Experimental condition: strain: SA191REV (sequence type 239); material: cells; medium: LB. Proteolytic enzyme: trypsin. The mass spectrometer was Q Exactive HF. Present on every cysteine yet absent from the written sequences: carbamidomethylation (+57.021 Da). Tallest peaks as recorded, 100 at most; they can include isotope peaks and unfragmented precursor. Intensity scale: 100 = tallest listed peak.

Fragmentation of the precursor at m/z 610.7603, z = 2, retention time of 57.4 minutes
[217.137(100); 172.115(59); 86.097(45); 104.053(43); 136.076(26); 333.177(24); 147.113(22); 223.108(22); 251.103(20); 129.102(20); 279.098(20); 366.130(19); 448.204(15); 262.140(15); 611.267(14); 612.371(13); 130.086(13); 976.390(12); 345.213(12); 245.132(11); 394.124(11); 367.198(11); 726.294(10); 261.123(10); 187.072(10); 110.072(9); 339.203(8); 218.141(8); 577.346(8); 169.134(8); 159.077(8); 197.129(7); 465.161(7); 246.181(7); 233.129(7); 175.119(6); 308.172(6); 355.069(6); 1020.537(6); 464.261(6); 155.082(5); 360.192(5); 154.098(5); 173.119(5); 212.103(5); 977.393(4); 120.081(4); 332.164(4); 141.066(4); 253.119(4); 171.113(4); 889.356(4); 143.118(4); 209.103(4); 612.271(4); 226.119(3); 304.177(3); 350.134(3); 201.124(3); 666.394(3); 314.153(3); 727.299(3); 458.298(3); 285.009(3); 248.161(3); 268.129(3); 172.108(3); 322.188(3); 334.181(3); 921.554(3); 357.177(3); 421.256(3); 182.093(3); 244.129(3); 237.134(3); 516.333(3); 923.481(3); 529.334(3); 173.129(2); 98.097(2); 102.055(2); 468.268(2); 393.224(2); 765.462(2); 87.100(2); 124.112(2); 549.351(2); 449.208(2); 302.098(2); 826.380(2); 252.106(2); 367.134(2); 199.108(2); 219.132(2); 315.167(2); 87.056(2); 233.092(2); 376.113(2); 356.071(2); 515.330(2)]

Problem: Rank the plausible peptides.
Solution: MLSYDYDADK
Assignment confidence: firm, 99%

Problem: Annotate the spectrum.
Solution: Imm-L/I 86.097, Imm-L/I iso1 87.100, Imm-M 104.053, y1-H2O 129.102, y1-NH3 130.086, Imm-Y 136.076, y1 147.113, internal DA-CO 159.077, internal LS-CO 173.129, internal DA 187.072, internal LS 201.124, a2 217.137, a2 iso1 218.141, internal SY-CO 223.108, internal SY-H2O 233.092, y2-H2O 244.129, b2 245.132, internal SY 251.103, internal SY iso1 252.106, y2 262.140, internal YD 279.098, internal DAD 302.098, b3-H2O 314.153, y3-H2O 315.167, b3 332.164, y3 333.177, y3 iso1 334.181, internal YDA 350.134, internal SYD 366.130, internal SYD iso1 367.134, internal DYD 394.124, y4 448.204, y4 iso1 449.208, internal DYDA 465.161, y6 726.294, y6 iso1 727.299, y7 889.356, y8 976.390, y8 iso1 977.393

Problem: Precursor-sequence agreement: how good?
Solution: -0.5 ppm, based on a calculated m/z of 610.7606.

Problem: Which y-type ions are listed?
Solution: y1, y2, y3, y4, y6, y7 and y8.